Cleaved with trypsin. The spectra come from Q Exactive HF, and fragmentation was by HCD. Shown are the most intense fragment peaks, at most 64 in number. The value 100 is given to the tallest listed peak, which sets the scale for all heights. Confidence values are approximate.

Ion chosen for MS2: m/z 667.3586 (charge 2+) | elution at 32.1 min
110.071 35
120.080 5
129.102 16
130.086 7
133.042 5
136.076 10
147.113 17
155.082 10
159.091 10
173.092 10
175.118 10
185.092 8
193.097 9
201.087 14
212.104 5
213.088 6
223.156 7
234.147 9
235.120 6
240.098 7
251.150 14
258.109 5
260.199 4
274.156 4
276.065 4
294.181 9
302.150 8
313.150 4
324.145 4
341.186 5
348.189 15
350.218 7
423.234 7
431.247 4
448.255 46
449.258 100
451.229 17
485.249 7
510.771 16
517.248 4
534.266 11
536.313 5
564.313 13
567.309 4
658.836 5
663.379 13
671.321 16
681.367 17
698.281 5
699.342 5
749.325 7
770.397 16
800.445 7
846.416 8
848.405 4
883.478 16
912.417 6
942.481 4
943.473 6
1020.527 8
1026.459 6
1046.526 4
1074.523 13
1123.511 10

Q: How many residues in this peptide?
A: It has 11 residues.

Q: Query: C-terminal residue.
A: That is lysine (K).

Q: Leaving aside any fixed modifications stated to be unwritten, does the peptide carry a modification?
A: No, there is none to report.

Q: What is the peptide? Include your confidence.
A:
1) AELHLVHWNSK, 99%

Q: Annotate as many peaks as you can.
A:
mz,ion
110.07,imm(H)
147.11,y1
451.23,b4
883.48,y7
671.32,y5
510.77,y8++
770.40,y6
129.10,y1-H2O
348.19,y3
201.09,b2
564.31,b5
663.38,b6
534.27,y4
159.09,imm(W)
173.09,a2
234.15,y2
1020.53,y8
350.22,internal-HLV
423.23,a4
130.09,y1-NH3
800.45,b7
658.84,precursor-NH3++
517.25,y4-NH3
567.31,y9++